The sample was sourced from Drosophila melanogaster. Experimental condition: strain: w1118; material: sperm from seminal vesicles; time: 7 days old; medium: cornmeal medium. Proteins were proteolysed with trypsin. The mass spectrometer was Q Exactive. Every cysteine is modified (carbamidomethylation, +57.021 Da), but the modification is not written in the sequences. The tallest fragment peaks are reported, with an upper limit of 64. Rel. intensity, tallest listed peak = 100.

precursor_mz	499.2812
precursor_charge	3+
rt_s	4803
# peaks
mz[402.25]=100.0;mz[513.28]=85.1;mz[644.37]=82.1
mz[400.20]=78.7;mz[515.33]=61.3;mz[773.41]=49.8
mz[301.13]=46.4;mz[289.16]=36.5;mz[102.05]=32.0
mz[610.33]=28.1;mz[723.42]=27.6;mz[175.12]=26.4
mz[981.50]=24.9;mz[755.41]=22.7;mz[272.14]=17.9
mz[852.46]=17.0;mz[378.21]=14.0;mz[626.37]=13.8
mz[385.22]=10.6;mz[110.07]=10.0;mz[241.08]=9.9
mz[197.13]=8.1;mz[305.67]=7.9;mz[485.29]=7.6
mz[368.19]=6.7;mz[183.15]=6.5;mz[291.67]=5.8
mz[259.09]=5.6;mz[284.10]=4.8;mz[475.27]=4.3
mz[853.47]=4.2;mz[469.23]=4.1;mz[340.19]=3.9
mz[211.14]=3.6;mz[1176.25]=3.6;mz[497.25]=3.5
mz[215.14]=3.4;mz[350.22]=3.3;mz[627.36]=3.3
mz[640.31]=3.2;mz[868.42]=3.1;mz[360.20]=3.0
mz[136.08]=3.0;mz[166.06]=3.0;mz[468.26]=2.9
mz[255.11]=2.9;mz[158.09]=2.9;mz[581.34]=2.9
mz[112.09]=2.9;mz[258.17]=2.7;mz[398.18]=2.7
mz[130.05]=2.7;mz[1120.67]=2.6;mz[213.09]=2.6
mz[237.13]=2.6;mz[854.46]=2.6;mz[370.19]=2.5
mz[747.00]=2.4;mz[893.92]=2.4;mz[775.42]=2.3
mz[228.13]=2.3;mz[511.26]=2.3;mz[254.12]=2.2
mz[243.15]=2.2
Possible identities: {"YHVLPLEEILNR": "99%"}
Formula: C69H110N18O19
Monoisotopic mass: 1494.8195 Da
Matched intensity: 85%
Cleavages seen: 10 of 11
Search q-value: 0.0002
Protein: Choline/carnitine acyltransferase domain-containing protein (Dmel\CG5265, Q9VEM4)
Observed mass: 1494.822 Da
Residues the ladder does not order: Y1-H2
Peak assignments:
m/z 110.07: H immonium
m/z 112.09: R-NH3 immonium
m/z 136.08: Y immonium
m/z 158.09: y1-NH3
m/z 175.12: y1
m/z 183.15: int. LP-CO
m/z 211.14: int. LP
m/z 228.13: int. LN
m/z 237.13: int. HV
m/z 241.08: int. EE-H2O
m/z 258.17: y4++
m/z 259.09: int. EE
m/z 272.14: y2-NH3
m/z 289.16: y2
m/z 301.13: b2
m/z 305.67: b5++
m/z 340.19: int. PLE
m/z 350.22: int. HVL
m/z 385.22: y3-NH3
m/z 400.20: b3
m/z 402.25: y3
m/z 469.23: int. PLEE
m/z 485.29: a4
m/z 513.28: b4
m/z 515.33: y4
m/z 610.33: b5
m/z 626.37: y5-H2O
m/z 644.37: y5
m/z 723.42: b6
m/z 755.41: y6-H2O
m/z 773.41: y6
m/z 852.46: b7
m/z 981.50: b8